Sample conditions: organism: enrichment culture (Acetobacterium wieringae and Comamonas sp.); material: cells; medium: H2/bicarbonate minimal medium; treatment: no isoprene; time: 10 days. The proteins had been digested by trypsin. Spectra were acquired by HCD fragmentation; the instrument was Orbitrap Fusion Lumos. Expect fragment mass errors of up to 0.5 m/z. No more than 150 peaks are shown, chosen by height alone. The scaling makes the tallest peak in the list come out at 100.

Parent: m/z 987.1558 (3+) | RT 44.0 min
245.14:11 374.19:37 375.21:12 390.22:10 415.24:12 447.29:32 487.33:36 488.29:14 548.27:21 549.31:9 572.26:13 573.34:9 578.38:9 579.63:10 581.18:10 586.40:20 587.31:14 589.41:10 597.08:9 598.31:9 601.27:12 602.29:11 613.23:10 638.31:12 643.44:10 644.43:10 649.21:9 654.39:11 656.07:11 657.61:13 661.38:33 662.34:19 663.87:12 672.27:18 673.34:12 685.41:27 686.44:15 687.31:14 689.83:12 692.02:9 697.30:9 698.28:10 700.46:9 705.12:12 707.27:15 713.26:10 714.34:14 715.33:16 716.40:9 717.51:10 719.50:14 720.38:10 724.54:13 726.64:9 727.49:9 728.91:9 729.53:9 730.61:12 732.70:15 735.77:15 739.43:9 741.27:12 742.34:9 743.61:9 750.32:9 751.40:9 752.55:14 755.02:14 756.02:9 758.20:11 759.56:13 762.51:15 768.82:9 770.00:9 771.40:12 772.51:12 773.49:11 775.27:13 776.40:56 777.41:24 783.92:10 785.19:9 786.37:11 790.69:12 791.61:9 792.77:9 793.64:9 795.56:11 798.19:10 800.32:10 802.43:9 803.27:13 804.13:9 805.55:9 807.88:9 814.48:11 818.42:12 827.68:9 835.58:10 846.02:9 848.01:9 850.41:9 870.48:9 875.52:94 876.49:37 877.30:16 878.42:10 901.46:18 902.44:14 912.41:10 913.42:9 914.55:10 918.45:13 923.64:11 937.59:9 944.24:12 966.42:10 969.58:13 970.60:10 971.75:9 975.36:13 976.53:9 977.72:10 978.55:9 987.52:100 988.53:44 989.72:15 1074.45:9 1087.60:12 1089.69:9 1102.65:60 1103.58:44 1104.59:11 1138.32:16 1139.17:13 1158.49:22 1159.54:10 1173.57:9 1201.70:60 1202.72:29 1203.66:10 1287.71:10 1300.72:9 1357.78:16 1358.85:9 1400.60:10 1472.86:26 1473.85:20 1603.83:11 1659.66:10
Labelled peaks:
| m/z | ion |
|---|---|
| 390.22 | y3 +SQR |
| 447.29 | y4 +G |
| 548.27 | y5 +T |
| 661.38 | y6 +L |
| 776.40 | y7 +D |
| 875.52 | y8 +V |
| 1102.65 | y10 +NI |
| 1201.70 | y11 +V |
| 1300.72 | y12 +V |
| 1357.78 | y13 +G |
| 1472.86 | y14 +N[Deamidated] |
| 1603.83 | y15 +M |
| 1089.69 | y21²⁺ |
| 1138.32 | y22²⁺ +P |
| 572.26 | b5 |
| 685.41 | b6 +L |
| 549.31 | y5 iso1 |
| 686.44 | b6 iso1 |
| 777.41 | y7 iso1 |
| 876.49 | y8 iso1 |
| 1103.58 | y10 iso1 |
| 1202.72 | y11 iso1 |
| 1358.85 | y13 iso1 |
| 1473.85 | y14 iso1 |
Hits: {"VVPFELPMGEGEAMN[Deamidated]GVVNIVDLTGSQR": "almost certain"}
Chemical formula: C128H207N33O43S2
Calculated mass: 2958.4467 Da
Precursor error: -0.4 ppm
Order not shown by the fragments: V1-E5, M8-A13, N19-I20, S26-R28